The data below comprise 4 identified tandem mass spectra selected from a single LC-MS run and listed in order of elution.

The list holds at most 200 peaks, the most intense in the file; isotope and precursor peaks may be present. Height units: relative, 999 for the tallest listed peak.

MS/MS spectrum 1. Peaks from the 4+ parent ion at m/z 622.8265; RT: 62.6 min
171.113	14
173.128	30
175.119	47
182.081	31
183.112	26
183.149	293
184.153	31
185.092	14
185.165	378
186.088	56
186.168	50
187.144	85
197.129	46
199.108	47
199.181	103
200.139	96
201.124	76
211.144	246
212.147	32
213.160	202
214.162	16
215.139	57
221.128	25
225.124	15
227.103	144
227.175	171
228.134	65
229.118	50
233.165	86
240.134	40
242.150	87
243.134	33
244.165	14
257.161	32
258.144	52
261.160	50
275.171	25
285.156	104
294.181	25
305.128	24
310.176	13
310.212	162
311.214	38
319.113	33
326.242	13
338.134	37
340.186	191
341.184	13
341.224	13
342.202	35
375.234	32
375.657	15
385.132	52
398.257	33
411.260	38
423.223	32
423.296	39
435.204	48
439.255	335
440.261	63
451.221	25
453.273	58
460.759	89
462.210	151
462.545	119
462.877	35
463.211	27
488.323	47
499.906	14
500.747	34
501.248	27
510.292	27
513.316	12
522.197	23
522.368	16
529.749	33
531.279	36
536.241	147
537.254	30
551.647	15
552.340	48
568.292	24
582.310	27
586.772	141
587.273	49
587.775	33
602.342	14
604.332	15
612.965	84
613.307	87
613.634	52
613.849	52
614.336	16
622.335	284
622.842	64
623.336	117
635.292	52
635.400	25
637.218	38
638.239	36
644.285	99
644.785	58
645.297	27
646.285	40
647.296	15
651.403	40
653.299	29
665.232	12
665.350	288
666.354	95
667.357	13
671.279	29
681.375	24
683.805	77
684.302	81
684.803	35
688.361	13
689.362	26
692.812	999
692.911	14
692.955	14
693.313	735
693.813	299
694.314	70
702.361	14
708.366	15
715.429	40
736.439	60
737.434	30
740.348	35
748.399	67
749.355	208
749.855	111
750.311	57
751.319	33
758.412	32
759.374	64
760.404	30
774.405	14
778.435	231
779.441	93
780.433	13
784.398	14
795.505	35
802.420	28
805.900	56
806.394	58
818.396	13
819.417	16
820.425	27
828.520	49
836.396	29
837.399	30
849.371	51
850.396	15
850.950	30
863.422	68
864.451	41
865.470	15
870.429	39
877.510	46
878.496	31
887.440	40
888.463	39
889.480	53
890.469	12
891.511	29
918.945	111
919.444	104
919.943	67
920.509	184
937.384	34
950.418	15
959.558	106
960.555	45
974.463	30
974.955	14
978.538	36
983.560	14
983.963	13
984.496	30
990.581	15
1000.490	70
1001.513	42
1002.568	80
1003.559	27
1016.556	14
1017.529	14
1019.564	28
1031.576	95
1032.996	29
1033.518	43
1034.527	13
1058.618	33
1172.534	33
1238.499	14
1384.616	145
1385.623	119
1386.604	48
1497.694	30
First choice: IVPIVEPEILPDGDHDLVTC[Carbamidomethyl]QK as its M+1 isotope [0.99]
Modifications: carbamidomethylation on C20 | Theoretical neutral mass: 2486.2727 Da | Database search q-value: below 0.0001 | Observed mass: 2487.277 Da (M+1 peak)
Marked peaks:
y12++	692.812
y12++ isotope	693.313
a2	185.165
internal PIVE	439.255
y12++ 2nd isotope	693.813
internal PI-CO	183.149
internal PIVEPE	665.350
internal PI	211.144
y13++	749.355
b2	213.160
internal PEI	340.186
internal IL	227.175
b3	310.212
y12+++	462.210
y12	1384.616
internal EP	227.103
y10++	586.772
y12 isotope	1385.623
y12+++ isotope	462.545
y13++ isotope	749.855
y16++	918.945
y16++ isotope	919.444
internal IL-CO	199.181
y11++	644.285
internal PIVEPE isotope	666.354
y16+++	612.965
y12-NH3++	684.302
y12-H2O++	683.805
internal VT	201.124
y12++ 3rd isotope	694.314
y8	1000.490
y7	863.422
y16++ 2nd isotope	919.943
y6	748.399
internal PIVE isotope	440.261
y11++ isotope	644.785
internal PEIL	453.273
internal EI-CO	215.139
y14++	805.900
y2-NH3	258.144
internal VE	229.118
a2 isotope	186.168
y10++ isotope	587.273
y3	435.204
internal EP-CO	199.108
internal VP	197.129
b8	877.510
b6	651.403
b4	423.296
b3 isotope	311.214
internal PDGDHD	637.218
y13-H2O++	740.348
y12+++ 2nd isotope	462.877
internal IVE	342.202
y12-NH3++ isotope	684.803
y8++	500.747
y10++ 2nd isotope	587.775
internal EI	243.134
y10	1172.534
internal PI isotope	212.147
y2-H2O	257.161
internal PI-CO isotope	184.153
y13	1497.694
internal VT-CO	173.128
y17-H2O++	974.463
y18++	1032.996
y12+++ 3rd isotope	463.211
y8++ isotope	501.248
internal VT-H2O	183.112
y2	275.171
internal PDGDH	522.197
b5	522.368
b2 isotope	214.162
internal EI-H2O	225.124
b9	990.581
y13+++	499.906
internal PIVEPE 2nd isotope	667.357

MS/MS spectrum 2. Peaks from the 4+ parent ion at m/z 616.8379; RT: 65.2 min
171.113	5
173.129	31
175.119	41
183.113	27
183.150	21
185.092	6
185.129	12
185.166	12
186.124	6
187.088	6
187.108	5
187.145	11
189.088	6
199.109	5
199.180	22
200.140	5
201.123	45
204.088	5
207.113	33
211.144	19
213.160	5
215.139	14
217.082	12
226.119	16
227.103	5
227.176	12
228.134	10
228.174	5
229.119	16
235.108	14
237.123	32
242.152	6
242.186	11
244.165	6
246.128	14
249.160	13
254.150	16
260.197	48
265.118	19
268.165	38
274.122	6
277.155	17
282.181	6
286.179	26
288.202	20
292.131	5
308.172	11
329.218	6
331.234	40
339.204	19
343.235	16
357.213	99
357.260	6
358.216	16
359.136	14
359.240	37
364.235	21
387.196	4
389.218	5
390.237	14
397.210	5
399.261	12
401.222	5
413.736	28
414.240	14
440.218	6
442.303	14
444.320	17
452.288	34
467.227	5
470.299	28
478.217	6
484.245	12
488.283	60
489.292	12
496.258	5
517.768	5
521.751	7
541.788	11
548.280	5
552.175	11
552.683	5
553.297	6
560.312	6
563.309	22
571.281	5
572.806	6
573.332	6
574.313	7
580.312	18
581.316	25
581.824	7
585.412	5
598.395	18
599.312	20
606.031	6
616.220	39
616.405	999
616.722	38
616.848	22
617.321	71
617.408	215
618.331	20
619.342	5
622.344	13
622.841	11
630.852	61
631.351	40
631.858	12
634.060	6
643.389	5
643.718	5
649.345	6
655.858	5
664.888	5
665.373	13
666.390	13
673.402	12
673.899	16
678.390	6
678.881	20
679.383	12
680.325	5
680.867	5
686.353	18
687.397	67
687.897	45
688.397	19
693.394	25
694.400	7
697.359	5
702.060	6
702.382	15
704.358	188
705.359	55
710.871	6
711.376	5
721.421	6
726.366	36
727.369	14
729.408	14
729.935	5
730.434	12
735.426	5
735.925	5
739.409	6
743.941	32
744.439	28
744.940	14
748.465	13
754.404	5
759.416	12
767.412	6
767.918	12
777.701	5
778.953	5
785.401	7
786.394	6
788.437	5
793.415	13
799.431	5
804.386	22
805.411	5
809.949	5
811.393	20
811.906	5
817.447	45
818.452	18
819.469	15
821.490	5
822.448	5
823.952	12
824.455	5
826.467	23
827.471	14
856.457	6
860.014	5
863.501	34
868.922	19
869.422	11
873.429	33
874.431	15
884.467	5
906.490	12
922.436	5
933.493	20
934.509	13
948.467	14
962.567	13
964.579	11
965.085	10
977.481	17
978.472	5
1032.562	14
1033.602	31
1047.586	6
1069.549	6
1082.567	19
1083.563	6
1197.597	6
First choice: IIHTDIKPENVLLC[Carbamidomethyl]ISEEAIR as its M+1 isotope [0.99]
Modifications: carbamidomethylation on C14 | Theoretical neutral mass: 2462.3203 Da | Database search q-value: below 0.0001 | Observed mass: 2463.322 Da (M+1 peak)
Marked peaks:
y6	704.358
internal DIK	357.213
b12++	687.397
b11++	630.852
y4	488.283
y6 isotope	705.359
y7	817.447
b12++ isotope	687.897
y1	175.119
b11++ isotope	631.351
y3	359.240
b13++	743.941
b13++ isotope	744.439
b6	693.394
b10++	581.316
a2	199.180
b3	364.235
y5-H2O	599.312
b12-NH3++	678.881
y2	288.202
b12++ 2nd isotope	688.397
y6-H2O	686.353
b5	580.312
y7 isotope	818.452
y8	977.481
internal DIK isotope	358.216
b13++ 2nd isotope	744.940
b11-NH3++	622.344
b14++	823.952
b11++ 2nd isotope	631.858
b12-NH3++ isotope	679.383
b2	227.176
b11-NH3++ isotope	622.841
b6 isotope	694.400
b12-H2O++	678.390
internal PENV	440.218
b9	1047.586
internal PENVL	553.297
b10-NH3++	572.806
b13-NH3++	735.426
y7-H2O	799.431
internal IHTD	467.227
b7	821.490
b14++ isotope	824.455
b13-NH3++ isotope	735.925

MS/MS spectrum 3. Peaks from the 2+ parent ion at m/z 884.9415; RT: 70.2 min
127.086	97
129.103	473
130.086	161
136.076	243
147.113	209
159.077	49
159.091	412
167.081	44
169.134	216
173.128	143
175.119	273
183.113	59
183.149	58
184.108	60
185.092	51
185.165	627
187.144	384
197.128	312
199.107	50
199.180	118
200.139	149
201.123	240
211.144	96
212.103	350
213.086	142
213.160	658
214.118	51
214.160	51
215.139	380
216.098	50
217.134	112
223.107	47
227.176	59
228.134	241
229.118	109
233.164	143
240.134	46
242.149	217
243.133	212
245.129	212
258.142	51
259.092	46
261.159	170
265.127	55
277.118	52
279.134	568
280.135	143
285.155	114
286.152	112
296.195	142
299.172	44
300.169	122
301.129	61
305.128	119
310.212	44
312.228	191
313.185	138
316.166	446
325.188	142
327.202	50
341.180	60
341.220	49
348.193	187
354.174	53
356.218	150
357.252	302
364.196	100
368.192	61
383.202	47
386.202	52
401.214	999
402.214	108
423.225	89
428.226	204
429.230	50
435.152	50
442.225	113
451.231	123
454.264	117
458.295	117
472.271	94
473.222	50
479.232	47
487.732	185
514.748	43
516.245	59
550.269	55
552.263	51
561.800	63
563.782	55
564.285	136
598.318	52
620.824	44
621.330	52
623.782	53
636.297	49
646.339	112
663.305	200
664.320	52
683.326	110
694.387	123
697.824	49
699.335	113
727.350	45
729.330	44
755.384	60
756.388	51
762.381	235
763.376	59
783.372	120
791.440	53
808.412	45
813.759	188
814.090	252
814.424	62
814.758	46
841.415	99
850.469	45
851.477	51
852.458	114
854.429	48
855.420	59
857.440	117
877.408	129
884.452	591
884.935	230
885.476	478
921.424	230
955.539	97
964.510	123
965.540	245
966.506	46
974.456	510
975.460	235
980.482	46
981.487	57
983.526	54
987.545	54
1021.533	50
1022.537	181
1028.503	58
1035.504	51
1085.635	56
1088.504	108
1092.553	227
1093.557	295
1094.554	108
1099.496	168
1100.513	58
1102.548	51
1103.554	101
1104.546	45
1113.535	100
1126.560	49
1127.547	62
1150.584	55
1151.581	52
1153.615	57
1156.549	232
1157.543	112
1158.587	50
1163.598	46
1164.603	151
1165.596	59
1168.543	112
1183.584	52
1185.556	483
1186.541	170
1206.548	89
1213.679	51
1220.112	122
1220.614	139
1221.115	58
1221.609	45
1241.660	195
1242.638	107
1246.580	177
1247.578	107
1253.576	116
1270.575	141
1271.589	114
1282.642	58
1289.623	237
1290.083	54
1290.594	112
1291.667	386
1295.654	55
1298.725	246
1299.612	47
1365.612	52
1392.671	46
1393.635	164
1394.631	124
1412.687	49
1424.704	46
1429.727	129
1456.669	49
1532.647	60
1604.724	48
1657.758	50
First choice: VIVWNGPM[Oxidation]GVFEFEK as its M+1 isotope [0.85]
Modifications: oxidation on M8 | Theoretical neutral mass: 1766.8702 Da | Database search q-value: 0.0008 | Observed mass: 1767.868 Da (M+1 peak)
Marked peaks:
b2	213.160
a2	185.165
y1-H2O	129.103
immonium W	159.091
y10	1156.549
y1	147.113
b3	312.228
y1-NH3	130.086
y11	1270.575
y11 isotope	1271.589
y5	699.335
y10 isotope	1157.543
y3	423.225
y7	855.420
y2-H2O	258.142
y4	552.263
y12	1456.669

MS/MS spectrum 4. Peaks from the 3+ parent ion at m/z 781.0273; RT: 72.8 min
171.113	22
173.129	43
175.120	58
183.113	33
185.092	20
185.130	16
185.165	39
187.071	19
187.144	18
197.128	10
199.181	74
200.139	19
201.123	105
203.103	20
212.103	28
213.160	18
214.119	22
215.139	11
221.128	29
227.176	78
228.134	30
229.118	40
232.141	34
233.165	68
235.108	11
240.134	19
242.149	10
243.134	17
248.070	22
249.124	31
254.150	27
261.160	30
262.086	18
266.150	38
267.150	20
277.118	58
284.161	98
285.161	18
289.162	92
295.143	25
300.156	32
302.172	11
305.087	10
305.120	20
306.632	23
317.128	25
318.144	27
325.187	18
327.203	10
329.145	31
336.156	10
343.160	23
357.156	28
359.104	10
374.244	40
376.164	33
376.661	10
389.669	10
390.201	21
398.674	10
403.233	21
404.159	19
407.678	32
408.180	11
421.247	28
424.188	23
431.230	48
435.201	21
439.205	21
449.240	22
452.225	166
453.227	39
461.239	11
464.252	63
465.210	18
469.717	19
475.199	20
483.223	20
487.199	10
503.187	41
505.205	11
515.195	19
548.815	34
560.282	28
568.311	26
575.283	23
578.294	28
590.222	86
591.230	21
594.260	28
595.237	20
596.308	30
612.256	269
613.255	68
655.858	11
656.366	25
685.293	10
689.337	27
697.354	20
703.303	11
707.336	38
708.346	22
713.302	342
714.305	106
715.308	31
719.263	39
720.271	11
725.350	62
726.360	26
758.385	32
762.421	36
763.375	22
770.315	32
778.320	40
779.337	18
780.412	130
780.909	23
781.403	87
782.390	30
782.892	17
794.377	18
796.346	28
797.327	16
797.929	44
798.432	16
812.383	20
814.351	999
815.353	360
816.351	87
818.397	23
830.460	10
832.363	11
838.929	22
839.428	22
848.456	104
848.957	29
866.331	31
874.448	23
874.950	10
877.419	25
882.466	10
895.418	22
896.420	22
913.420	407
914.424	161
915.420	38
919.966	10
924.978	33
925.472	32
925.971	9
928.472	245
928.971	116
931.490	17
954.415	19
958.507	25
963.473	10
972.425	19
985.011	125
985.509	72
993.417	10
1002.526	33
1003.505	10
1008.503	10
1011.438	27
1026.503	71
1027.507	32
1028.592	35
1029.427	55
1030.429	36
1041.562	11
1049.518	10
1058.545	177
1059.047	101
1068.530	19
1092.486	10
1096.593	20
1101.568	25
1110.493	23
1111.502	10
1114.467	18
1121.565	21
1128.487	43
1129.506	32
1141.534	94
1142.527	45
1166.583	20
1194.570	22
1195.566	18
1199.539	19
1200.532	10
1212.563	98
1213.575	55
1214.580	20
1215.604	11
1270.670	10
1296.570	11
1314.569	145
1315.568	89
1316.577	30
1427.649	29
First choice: LSTFFESC[Carbamidomethyl]GVADLVTTC[Carbamidomethyl]YGGR as its M+1 isotope [0.99]
Modifications: carbamidomethylation on C8 and carbamidomethylation on C17 | Theoretical neutral mass: 2339.0562 Da | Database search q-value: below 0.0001 | Observed mass: 2340.060 Da (M+1 peak)
Marked peaks:
y7	814.351
y8	913.420
y7 isotope	815.353
y6	713.302
y5	612.256
y4	452.225
y8 isotope	914.424
b12	1314.569
y6 isotope	714.305
b2	201.123
y11	1212.563
b3-H2O	284.161
y10	1141.534
y3	289.162
b12 isotope	1315.568
y7 2nd isotope	816.351
y9	1026.503
y5 isotope	613.255
b6	725.350
y1	175.120
internal FE	277.118
y11 isotope	1213.575
b9	1029.427
b4-H2O	431.230
y10 isotope	1142.527
a2	173.129
internal DL	229.118
internal LV-CO	185.165
y4 isotope	453.227
y8 2nd isotope	915.420
b6-H2O	707.336
b9 isotope	1030.429
y2	232.141
b2-H2O	183.113
y9 isotope	1027.507
internal ADL	300.156
y7++	407.678
y6 2nd isotope	715.308
internal TF	249.124
internal GVA	228.134
b12 2nd isotope	1316.577
b5	596.308
b13	1427.649
internal TF-CO	221.128
b5-H2O	578.294
y7-H2O	796.346
a4	421.247
y6++	357.156
internal STF-H2O	318.144
a5	568.311
b6 isotope	726.360
internal FF	295.143
internal C[Carbamidomethyl]GV	317.128
internal FFE	424.188
b10-H2O	1110.493
internal GVAD	343.160
y5++	306.632
internal VA	171.113
y8-H2O	895.418
internal SC[Carbamidomethyl]	248.070
b4	449.240
y8-H2O isotope	896.420
y4-NH3	435.201
internal STFF	483.223
internal TT	203.103
internal FF-CO	267.150
y11 2nd isotope	1214.580
internal TT-H2O	185.092
a6	697.354
b7	812.383
internal AD	187.071
internal SC[Carbamidomethyl]GV	404.159
b11	1199.539
b3-H2O isotope	285.161
b7-H2O	794.377
internal TC[Carbamidomethyl]	262.086
internal LV	213.160
y7-NH3	797.327
y7++ isotope	408.180
b3	302.172
internal STF	336.156
y7-H2O++	398.674
b10-H2O isotope	1111.502

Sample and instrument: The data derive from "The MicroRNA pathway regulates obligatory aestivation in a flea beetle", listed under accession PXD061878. The material is from Psylliodes chrysocephalus. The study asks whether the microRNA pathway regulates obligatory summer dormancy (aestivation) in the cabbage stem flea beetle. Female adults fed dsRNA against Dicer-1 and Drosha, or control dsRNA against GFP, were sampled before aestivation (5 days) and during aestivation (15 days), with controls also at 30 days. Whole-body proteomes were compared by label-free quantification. Digestion enzyme: trypsin. Tandem mass spectra were obtained on Q Exactive by means of HCD fragmentation.